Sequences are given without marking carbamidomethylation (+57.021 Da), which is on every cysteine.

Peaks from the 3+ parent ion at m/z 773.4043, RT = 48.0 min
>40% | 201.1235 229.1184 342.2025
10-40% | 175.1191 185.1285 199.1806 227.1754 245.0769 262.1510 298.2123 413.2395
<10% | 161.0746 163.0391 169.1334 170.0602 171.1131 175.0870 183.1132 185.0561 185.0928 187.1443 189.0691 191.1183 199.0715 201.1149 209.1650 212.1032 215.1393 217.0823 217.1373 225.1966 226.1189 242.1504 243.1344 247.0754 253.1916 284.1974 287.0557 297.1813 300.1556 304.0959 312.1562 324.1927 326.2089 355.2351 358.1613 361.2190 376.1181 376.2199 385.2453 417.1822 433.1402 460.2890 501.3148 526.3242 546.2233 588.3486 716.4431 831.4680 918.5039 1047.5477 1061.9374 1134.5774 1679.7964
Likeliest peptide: DIIAILGMDELSESDKQVVSR
ID confidence: high
PTMs: none
Elemental formula: C98H168N26O36S
Monoisotopic mass: 2317.1835 Da
Error: +3.3 ppm
Explained intensity: 87%
Bonds covered: 15 of 20
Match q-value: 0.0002
Protein match: ATP synthase subunit beta (atpD, A0A191W7F8)
Residues: 380-400
Protein's organism: Vibrio anguillarum
Measured neutral mass: 2317.191 Da
Assignments:
int. GM-CO: 161.0746
int. LG: 171.1131
y1: 175.1191
int. IA: 185.1285
int. GM: 189.0691
int. SE-H2O: 199.0715
int. II-CO: 199.1806
a2: 201.1235
int. EL-CO: 215.1393
int. SE: 217.0823
int. II: 227.1754
b2: 229.1184
int. EL: 243.1344
int. DE: 245.0769
int. MD: 247.0754
y2: 262.1510
int. ILG: 284.1974
int. IIA: 298.2123
int. GMD: 304.0959
b3-H2O: 324.1927
b3: 342.2025
int. AILG: 355.2351
int. DEL: 358.1613
y3: 361.2190
int. MDE: 376.1181
a4: 385.2453
b4: 413.2395
int. LGMD: 417.1822
int. GMDE: 433.1402
y4: 460.2890
b5: 526.3242
y5: 588.3486
y6: 716.4431
y7: 831.4680
y8: 918.5039
y9: 1047.5477
y10: 1134.5774
y15: 1679.7964

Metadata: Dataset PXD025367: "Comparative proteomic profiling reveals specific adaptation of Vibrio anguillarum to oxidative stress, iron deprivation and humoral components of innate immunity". Origin (species): Vibrio anguillarum. Proteins were proteolysed with trypsin. Instrument: Q Exactive, HCD.